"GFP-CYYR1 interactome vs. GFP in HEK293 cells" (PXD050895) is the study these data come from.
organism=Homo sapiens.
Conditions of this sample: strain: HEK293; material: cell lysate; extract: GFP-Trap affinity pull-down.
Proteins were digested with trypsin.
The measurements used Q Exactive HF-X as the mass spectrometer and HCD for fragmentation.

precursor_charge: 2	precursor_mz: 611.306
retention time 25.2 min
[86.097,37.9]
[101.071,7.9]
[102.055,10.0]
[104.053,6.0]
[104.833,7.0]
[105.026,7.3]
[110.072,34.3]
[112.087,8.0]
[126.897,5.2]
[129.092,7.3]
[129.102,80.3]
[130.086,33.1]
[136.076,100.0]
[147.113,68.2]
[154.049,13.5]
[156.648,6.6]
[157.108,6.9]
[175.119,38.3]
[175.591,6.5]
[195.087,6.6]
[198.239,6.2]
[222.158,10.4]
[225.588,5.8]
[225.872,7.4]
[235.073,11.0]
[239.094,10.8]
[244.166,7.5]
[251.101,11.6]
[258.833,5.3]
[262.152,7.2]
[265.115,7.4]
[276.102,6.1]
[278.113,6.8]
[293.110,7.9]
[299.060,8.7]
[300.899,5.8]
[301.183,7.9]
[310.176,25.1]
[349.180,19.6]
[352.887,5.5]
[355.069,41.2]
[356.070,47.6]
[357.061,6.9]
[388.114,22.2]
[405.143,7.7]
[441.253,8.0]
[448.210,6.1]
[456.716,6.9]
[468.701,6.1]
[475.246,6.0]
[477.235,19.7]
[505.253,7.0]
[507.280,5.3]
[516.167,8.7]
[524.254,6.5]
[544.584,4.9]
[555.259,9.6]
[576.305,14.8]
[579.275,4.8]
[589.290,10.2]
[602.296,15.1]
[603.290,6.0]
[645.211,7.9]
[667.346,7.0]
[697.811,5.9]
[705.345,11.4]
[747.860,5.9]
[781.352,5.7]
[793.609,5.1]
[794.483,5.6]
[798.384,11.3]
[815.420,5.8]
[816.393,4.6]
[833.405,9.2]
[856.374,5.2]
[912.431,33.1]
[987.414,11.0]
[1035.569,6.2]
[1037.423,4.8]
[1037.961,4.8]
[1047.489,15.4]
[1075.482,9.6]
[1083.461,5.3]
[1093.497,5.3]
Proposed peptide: LGNRPEMNYK
Assignment confidence: 98%
Modified residues: none
Chemical formula: C52H84N16O16S
Monoisotopic mass: 1220.5972 Da
Matched intensity: 44%
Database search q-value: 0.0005
Protein's organism: Homo sapiens
Marked peaks: 86.097: imm. L/I | 102.055: imm. E | 104.053: imm. M | 112.087: imm. R-NH3 | 129.102: y1-H2O+ | 130.086: y1-NH3+ | 136.076: imm. Y | 147.113: y1+ | 310.176: y2+ | 441.253: b4+ | 448.210: b8-NH3++ | 456.716: b8++ | 555.259: y4+ | 602.296: precursor-H2O++ | 667.346: b6+ | 781.352: y6+ | 798.384: b7+ | 912.431: b8+ | 1047.489: a9+ | 1075.482: b9+